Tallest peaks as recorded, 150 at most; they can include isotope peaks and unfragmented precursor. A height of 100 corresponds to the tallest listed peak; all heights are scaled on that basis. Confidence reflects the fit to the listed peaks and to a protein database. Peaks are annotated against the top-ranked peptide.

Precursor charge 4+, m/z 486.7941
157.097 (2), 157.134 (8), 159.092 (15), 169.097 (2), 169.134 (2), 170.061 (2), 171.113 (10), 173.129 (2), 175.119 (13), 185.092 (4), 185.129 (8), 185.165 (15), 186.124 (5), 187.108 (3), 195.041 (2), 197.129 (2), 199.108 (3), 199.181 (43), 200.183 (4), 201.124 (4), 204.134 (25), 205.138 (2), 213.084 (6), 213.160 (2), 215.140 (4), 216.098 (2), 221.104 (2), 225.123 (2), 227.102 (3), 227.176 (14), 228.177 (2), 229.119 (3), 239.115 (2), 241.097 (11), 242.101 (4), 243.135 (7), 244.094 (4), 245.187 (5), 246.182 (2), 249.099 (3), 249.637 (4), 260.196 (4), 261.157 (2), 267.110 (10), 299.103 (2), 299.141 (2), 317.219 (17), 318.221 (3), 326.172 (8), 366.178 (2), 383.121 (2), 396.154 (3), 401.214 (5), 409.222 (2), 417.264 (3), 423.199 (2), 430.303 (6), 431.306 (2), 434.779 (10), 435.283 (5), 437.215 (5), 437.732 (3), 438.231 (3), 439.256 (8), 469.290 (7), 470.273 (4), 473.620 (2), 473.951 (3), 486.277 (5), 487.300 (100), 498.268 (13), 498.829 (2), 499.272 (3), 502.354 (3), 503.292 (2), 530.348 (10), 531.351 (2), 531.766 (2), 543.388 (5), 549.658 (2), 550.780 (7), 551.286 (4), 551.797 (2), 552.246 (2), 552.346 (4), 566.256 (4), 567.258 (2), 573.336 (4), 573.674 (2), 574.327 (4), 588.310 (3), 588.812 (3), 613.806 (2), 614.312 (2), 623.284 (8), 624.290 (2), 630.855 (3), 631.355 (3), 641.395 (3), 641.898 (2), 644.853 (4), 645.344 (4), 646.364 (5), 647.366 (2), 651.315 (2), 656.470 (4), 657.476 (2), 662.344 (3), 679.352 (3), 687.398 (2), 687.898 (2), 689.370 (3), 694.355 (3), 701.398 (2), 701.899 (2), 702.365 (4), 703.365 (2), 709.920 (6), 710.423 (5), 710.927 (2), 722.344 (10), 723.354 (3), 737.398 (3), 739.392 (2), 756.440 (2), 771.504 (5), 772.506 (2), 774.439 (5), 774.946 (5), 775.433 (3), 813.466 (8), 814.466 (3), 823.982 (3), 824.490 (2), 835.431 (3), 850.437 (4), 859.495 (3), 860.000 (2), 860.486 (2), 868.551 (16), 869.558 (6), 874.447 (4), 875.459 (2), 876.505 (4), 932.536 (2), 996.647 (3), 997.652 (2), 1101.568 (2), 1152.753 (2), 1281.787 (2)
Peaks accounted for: y2-H2O = 186.12, y2-NH3 = 187.11, a2 = 199.18, a2 isotope = 200.18, y2 = 204.13, y2 isotope = 205.14, b2 = 227.18, b2 isotope = 228.18, y3 = 317.22, y3 isotope = 318.22, int. PDI = 326.17, int. VEH = 366.18, int. EHE = 396.15, int. HEGV = 423.20, y4 = 430.30, y4 isotope = 431.31, y8++ = 434.78, y8++ isotope = 435.28, int. AVEH = 437.22, int. PDIL = 439.26, y13+++ = 473.62, y13+++ isotope = 473.95, y9++ = 498.83, y5 = 543.39, y15+++ = 549.66, y16+++ = 573.34, y16+++ isotope = 573.67, y12++ = 641.40, y12++ isotope = 641.90, b12++ = 644.85, y6 = 656.47, y6 isotope = 657.48, b13++ = 701.40, b13++ isotope = 701.90, y13++ = 709.92, y13++ isotope = 710.42, y13++ 2nd isotope = 710.93, y7 = 771.50, y7 isotope = 772.51, y14++ = 774.44, y14++ isotope = 774.95, y15++ = 823.98, y15++ isotope = 824.49, y16++ = 859.50, y16++ isotope = 860.00, y8 = 868.55, y8 isotope = 869.56, y9 = 996.65, y9 isotope = 997.65, y11 = 1152.75, y12 = 1281.79
Best match: LLAVEHEGVKPDILILGK [confident]
PTMs: none
Formula: C90H154N22O25
Monoisotopic mass: 1943.1455 Da
Precursor error: +0.9 ppm
Matched intensity: 36%
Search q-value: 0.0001
From protein: Ornithine aminotransferase (101738901, A0A8R2ASW3)
Taxon: Bombyx mori
Observed mass: 1943.147 Da

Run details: Biological source: Bombyx mori. Sample details: material: whole animal; time: egg, freshly laid (white); stage: egg. The proteins underwent trypsin digestion. Mass spectrometer Orbitrap Exploris 480, fragmentation HCD.